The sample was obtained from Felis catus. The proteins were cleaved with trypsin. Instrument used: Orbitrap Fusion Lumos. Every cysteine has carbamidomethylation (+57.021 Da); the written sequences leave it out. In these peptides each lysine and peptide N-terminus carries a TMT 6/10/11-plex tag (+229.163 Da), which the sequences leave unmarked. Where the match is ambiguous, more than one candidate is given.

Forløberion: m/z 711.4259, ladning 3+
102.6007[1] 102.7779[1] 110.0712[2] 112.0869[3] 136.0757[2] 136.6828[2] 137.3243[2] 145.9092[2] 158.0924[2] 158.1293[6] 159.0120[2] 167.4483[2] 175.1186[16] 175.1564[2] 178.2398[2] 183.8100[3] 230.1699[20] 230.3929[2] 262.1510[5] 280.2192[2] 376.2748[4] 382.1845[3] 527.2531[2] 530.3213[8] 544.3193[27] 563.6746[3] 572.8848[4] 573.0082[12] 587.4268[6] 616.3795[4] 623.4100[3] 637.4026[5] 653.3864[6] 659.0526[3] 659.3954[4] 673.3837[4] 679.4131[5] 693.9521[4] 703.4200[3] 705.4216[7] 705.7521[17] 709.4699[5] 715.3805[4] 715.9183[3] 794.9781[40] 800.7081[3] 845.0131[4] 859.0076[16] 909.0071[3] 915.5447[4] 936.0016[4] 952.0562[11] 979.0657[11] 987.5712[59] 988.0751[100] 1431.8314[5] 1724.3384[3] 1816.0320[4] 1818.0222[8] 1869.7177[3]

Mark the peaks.
794.9781 -> b8++; 544.3193 -> y4; 230.1699 -> intact tag; 705.7521 -> precursor-NH3+++; 175.1186 -> y1; 859.0076 -> b9++; 705.4216 -> precursor-H2O+++; 587.4268 -> b1; 637.4026 -> b5++; 673.3837 -> y9++; 915.5447 -> b10++; 693.9521 -> b6++; 572.8848 -> b4++; 112.0869 -> immonium R-NH3; 158.0924 -> y1-NH3

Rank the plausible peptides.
{"KAEKELSDQIQR": "near certain, 99%"}

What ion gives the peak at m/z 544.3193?
m/z 544.3193 is due to y4, that is, the last 4 residues (QIQR), charge 1+.

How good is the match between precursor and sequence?
That is an error of -0.5 ppm, since the calculated m/z is 711.4263.

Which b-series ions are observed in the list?
b1, b4, b5, b6, b8, b9 and b10.

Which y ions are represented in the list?
y1, y4 and y9.